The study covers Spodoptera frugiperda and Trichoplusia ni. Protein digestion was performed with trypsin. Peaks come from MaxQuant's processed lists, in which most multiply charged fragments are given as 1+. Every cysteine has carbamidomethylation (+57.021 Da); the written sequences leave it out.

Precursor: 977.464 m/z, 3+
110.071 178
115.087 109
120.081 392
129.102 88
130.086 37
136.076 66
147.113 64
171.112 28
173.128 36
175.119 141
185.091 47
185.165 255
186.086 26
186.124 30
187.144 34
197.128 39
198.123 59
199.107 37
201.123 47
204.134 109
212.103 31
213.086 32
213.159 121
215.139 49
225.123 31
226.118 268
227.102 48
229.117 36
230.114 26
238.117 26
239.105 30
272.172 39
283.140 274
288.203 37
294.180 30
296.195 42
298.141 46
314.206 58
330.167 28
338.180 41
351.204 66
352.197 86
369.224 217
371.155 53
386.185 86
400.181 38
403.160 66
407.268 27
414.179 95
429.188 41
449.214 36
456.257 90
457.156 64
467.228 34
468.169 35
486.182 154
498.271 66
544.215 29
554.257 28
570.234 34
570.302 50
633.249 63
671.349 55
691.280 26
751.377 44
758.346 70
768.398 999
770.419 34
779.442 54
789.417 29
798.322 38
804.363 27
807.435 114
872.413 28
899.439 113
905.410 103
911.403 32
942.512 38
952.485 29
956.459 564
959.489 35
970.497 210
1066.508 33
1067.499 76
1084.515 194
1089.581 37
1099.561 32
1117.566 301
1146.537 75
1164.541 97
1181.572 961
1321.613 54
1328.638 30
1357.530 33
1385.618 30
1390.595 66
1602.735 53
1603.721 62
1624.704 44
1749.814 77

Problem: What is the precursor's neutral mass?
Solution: The calculation (m/z − 1.00728) × 3 returns 2929.370 Da.

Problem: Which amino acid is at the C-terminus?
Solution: Arginine, symbol R.

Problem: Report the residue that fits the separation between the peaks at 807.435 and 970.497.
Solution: The gap equals 163.062 and corresponds to tyrosine (Y), which has a residue mass of 163.063.

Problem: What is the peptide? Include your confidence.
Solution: VITLDQHYFPSADDFPQGMPTNSPPR, 0.99

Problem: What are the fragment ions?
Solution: 175.119 y1+ | 272.172 y2+ | 369.224 y3+ | 456.257 y4+ | 570.302 y5+ | 671.349 y6+ | 768.398 y7+ | 899.439 y8+ | 956.459 y9+ | 1084.515 y10+ | 1181.572 y11+ | 1328.638 y12+ | 213.159 b2+ | 314.206 b3+ | 807.435 b7+ | 970.497 b8+ | 1117.566 b9+ | 1602.735 b14+ | 1749.814 b15+ | 352.197 y3-NH3+ | 751.377 y7-NH3+ | 1066.508 y10-H2O+ | 1067.499 y10-NH3+ | 1164.541 y11-NH3+ | 296.195 b3-H2O+ | 789.417 b7-H2O+ | 952.485 b8-H2O+ | 1099.561 b9-H2O+ | 185.165 a2+ | 779.442 a7+ | 171.112 internal-PT-CO | 185.091 internal-PS | 186.086 internal-QG | 187.144 internal-IT-CO | 197.128 internal-IT-H2O | 198.123 internal-PQ-CO | 199.107 internal-PT | 201.123 internal-LD-CO | 215.139 internal-IT | 226.118 internal-PQ | 229.117 internal-LD | 283.140 internal-PQG | 330.167 internal-TLD | 371.155 internal-PSAD | 400.181 internal-PTNS | 414.179 internal-PQGM | 429.188 internal-QHY | 486.182 internal-PSADD | 544.215 internal-DQHY | 633.249 internal-PSADDF | 110.071 imm. H | 120.081 imm. F | 136.076 imm. Y

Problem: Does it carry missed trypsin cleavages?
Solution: No missed cleavages.

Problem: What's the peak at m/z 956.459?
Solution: The signal at m/z 956.459 corresponds to y9+, namely the last 9 residues (GMPTNSPPR), charge 1+.

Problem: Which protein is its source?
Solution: SFRICE_000399 (SFRICE_000399, A0A2H1WDV3, Spodoptera frugiperda), residues 103 to 128 (other genes whose proteins hold it: 2).

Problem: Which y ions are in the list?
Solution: y1, y2, y3, y4, y5, y6, y7, y8, y9, y10, y11 and y12.